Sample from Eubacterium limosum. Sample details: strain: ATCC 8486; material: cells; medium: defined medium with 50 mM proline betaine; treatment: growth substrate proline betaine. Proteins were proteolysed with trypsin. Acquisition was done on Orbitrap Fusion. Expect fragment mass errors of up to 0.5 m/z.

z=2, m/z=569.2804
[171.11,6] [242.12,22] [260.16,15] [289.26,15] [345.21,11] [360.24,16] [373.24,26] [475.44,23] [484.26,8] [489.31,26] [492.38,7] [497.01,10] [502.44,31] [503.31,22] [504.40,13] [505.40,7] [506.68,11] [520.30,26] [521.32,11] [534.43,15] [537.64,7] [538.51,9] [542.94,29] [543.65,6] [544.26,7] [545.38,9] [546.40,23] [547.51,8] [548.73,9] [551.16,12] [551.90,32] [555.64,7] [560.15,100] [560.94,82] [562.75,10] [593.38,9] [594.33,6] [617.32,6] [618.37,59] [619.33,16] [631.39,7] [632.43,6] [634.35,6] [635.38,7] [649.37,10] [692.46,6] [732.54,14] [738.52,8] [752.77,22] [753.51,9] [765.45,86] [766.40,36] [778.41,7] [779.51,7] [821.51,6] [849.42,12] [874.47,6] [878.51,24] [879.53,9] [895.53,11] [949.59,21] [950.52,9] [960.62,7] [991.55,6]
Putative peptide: STALFEEANR
Chance of being right: 99%
Runners-up: none
Calculated monoisotopic mass: 1136.5462 Da
Explained intensity: 55%
Bond coverage: 7 of 9
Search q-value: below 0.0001
Precursor neutral mass: 1136.546 Da
Ions assigned:
560.15 p-H2O 2+
765.45 y6
618.37 y5
766.40 y6 iso1
489.31 y4
373.24 b4
520.30 b5
878.51 y7
475.44 y8 2+
242.12 b3-H2O
949.59 y8
619.33 y5 iso1
360.24 y3
289.26 y2
260.16 b3
849.42 b8
521.32 b5 iso1
345.21 a4
649.37 b6
950.52 y8 iso1
879.53 y7 iso1
778.41 b7
492.38 a5
631.39 b6-H2O
821.51 a8
171.11 b2-H2O